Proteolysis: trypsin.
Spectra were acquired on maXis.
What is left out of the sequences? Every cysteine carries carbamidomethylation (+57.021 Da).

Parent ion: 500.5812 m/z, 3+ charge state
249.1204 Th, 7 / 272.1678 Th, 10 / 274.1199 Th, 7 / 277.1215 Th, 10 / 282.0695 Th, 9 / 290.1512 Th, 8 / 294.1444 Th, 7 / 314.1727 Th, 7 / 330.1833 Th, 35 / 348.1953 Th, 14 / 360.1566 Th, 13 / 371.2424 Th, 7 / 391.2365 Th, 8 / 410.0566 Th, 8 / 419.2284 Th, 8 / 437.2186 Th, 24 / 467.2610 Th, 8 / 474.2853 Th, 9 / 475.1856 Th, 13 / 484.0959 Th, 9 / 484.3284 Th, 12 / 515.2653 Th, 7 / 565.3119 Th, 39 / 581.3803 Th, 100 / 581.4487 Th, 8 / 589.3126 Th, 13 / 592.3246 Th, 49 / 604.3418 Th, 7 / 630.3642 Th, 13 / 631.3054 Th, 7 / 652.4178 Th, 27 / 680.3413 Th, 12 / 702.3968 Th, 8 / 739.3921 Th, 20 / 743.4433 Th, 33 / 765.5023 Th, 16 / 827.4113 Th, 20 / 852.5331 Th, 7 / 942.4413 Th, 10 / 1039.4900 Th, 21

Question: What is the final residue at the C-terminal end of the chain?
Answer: Arginine (R).

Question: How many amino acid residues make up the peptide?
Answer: A total of 12 residues.

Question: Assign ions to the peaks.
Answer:
y2: 290.15
b3: 314.17
internal FPD: 360.16
y3: 437.22
internal PDFD: 475.19
y4: 565.31
y5: 680.34
y6: 827.41
y7: 942.44
y8: 1039.49

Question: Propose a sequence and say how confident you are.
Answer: ALEFPDFDKFDR
Confidence: very high, 99%
Could also be: n/a

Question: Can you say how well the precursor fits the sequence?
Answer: The mass error is +8.3 ppm, as the calculated m/z is 500.5770.

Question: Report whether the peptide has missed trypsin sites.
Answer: 1 altogether: after K9.

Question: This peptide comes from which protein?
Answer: phosphoglycerate mutase (2,3-diphosphoglycerate-independent) (LOC123444704, M0WLI6), residues 294 to 305 (not unique: other genes encoding it, 1).

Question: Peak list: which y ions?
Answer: y2, y3, y4, y5, y6, y7 and y8.